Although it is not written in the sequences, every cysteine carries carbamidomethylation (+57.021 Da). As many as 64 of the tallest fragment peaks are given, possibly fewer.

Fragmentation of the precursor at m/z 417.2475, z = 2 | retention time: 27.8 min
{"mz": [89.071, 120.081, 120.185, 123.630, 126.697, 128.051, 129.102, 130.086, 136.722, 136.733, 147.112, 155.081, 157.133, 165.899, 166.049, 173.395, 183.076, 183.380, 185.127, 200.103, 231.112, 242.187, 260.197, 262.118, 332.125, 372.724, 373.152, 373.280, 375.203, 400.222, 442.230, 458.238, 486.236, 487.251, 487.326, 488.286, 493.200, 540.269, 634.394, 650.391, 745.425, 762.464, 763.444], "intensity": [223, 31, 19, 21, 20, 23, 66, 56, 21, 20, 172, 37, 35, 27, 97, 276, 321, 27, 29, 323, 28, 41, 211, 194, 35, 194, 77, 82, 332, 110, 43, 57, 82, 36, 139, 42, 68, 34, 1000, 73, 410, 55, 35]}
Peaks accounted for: y5 = 634.39, y6-NH3 = 745.43, FNL internal = 375.20, b2 = 200.10, b2-NH3 = 183.08, y2 = 260.20, FN internal = 262.12, y1 = 147.11, y4 = 487.33, y3 = 373.28, y1-H2O = 129.10, y1-NH3 = 130.09, y6 = 762.46, FNLL internal = 488.29, y2-H2O = 242.19, immonium F = 120.08
Interpretation: AQFNLLK [0.99]
PTMs: none
Monoisotopic mass: 832.4807 Da
Share of listed intensity explained: 67%
Backbone bonds with an ion: 6 of 6
Order not shown by the fragments: none

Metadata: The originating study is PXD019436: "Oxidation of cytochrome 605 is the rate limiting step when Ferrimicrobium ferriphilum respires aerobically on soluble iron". The sample is from Ferrimicrobium acidiphilum DSM 19497. Proteins were subjected to digestion with trypsin. The peptide ions were fragmented by HCD; the mass spectrometer was Orbitrap Fusion.